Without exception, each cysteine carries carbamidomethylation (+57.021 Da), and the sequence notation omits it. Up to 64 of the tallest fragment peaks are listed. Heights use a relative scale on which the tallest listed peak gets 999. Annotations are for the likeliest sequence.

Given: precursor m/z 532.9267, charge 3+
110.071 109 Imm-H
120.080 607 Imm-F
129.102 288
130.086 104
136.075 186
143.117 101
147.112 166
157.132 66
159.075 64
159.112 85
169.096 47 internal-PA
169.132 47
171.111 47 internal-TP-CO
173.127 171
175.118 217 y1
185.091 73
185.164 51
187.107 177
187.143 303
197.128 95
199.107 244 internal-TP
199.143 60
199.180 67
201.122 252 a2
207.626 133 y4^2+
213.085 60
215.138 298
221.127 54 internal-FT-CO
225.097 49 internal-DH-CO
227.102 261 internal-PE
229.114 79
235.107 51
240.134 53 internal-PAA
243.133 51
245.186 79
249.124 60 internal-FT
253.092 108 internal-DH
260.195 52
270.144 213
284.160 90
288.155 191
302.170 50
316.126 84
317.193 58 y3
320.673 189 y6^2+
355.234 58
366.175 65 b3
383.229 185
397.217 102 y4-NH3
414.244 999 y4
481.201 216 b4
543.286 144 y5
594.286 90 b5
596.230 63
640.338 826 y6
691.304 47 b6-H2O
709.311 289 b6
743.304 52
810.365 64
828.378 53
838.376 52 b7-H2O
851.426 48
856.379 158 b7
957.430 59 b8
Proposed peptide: LDHDLDFTPEPAAR
Posterior probability: 99%
Other possibilities: none
PTMs: none
Calculated monoisotopic mass: 1595.7580 Da
Neutral mass: 1595.758 Da

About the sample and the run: Source organism: Homo sapiens. Enzymatic digestion was performed using trypsin. The peptide ions were fragmented by HCD; the mass spectrometer was Q Exactive Plus.